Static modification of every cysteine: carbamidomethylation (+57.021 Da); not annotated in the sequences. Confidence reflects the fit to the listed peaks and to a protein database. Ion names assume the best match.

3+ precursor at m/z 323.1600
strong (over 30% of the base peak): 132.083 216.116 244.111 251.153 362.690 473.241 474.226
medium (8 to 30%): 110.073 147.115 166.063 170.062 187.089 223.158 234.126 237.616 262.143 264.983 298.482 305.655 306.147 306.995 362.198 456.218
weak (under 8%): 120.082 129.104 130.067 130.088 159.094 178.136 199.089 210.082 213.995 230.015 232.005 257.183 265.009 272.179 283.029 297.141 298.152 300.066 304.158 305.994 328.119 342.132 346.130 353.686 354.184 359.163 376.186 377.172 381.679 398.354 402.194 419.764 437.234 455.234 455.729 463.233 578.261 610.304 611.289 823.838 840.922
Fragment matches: 147.115 y1 +K | 262.143 y2 +D | 377.172 y3 +N[Deamidated] | 474.226 y4 +P | 237.616 y4(2+) | 611.289 y5 +H | 306.147 y5(2+) | 362.690 y6(2+) +L | 455.729 y7(2+) +W | 304.158 y7(3+) | 244.111 b2 +GW | 129.104 y1-H2O | 130.088 y1-NH3 | 359.163 y3-H2O | 456.218 y4-H2O | 297.141 y5-H2O(2+) | 353.686 y6-H2O(2+) | 216.116 a2 | 223.158 int LH-CO | 251.153 int LH | 328.119 int PN[Deamidated]D | 437.234 int WLH | 463.233 int LHPN[Deamidated] | 110.073 immonium H | 159.094 immonium W
Call: GWLHPN[Deamidated]DK
P(correct): 99%
Formula: C44H62N12O13
Calculated monoisotopic mass: 966.4559 Da
Mass error: +2.3 ppm
Intensity explained: 61%
From protein: SHC-transforming protein 1 (SHC1, P29353)
Protein positions: 147-154
Neutral mass: 966.458 Da

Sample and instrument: Sample species: Homo sapiens. Peptides were produced with trypsin as the protease. MS/MS fragmentation: HCD.